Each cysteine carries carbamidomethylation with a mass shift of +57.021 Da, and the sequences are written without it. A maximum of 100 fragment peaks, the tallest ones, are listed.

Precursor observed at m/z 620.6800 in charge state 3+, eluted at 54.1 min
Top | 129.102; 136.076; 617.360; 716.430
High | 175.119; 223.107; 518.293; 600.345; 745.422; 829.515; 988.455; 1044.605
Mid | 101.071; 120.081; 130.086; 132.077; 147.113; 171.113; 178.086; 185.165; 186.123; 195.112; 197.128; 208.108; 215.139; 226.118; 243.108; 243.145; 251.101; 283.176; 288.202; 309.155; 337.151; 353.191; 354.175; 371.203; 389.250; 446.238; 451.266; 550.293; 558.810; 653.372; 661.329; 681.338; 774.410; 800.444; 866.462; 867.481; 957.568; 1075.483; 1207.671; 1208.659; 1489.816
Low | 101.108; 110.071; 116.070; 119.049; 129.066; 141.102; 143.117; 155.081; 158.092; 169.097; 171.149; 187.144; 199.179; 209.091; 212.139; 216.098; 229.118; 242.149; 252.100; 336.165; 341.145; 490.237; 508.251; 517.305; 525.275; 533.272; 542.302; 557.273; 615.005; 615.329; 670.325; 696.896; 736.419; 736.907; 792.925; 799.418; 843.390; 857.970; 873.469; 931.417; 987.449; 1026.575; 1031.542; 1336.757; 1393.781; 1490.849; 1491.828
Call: KNQPGKYSQLVVETIR
Probability: 99%
Competing matches: none close
Mods: none
Formula: C82H138N24O25
Share of listed intensity explained: 63%
Species: Homo sapiens
Neutral mass: 1859.018 Da
Interpreted peaks:
101.071 Q immonium
101.108 a1+
136.076 Y immonium
155.081 int. PG
158.092 y1-NH3+
175.119 y1+
186.123 y3-H2O++
187.144 int. TI-CO
197.128 int. TI-H2O
215.139 int. TI
216.098 int. SQ
223.107 int. YS-CO
226.118 b2-NH3+
229.118 int. VE
242.149 int. QL
243.108 int. NQ
243.145 b2+
251.101 int. YS
283.176 int. PGK
288.202 y2+
353.191 b3-H2O+
354.175 b3-NH3+
371.203 b3+
389.250 y3+
446.238 int. PGKY
508.251 b5-NH3+
518.293 y4+
525.275 b5+
533.272 int. PGKYS
615.005 parent-NH3+++
617.360 y5+
653.372 b6+
661.329 int. PGKYSQ
696.896 y12++
716.430 y6+
736.419 y13-H2O++
736.907 y13-NH3++
745.422 y13++
800.444 y14-H2O++
829.515 y7+
957.568 y8+
1044.605 y9+
1207.671 y10+

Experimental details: Sample species: Homo sapiens. Recorded for this sample: material: peripheral blood mononuclear cells; treatment: inflammatory stimulation plus dexamethasone; extract: nuclear proteins; method: Q Exactive LC-MS/MS. Protease used: trypsin. Precursor fragmentation: HCD.